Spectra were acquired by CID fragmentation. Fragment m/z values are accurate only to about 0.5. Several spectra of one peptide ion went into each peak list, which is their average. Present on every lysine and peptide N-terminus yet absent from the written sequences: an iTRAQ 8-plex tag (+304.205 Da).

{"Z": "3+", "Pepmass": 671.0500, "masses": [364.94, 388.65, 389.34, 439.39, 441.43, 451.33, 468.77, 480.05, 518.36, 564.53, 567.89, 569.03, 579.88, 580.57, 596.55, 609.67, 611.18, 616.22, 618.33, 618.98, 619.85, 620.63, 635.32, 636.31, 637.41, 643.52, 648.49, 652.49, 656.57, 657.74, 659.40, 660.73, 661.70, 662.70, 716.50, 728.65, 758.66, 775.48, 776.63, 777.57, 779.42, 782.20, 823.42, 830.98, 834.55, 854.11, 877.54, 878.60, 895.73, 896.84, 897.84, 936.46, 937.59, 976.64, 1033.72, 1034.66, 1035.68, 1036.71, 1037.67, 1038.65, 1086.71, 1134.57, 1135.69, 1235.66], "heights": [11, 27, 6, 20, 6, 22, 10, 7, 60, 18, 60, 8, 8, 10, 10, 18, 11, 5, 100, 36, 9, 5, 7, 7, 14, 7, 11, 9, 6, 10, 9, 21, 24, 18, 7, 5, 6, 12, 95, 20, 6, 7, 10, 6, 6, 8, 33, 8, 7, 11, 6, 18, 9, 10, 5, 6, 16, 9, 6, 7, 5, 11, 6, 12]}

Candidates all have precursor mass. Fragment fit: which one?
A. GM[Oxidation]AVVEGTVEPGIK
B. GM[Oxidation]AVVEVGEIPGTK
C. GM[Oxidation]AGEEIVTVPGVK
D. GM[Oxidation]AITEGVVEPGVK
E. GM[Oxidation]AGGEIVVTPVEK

Candidate E, GM[Oxidation]AGGEIVVTPVEK.

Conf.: secure, 99%
Peak assignments: 451.33 (y1) | 776.63 (y4) | 877.54 (y5) | 439.39 (y5^2+) | 976.64 (y6) | 659.40 (y9^2+) | 637.41 (b4) | 823.42 (b6) | 936.46 (b7) | 468.77 (b7^2+) | 1035.68 (b8) | 518.36 (b8^2+) | 1134.57 (b9) | 567.89 (b9^2+) | 1235.66 (b10) | 618.33 (b10^2+) | 777.57 (y4 M+1) | 878.60 (y5 M+1) | 937.59 (b7 M+1) | 1036.71 (b8 M+1) | 1135.69 (b9 M+1)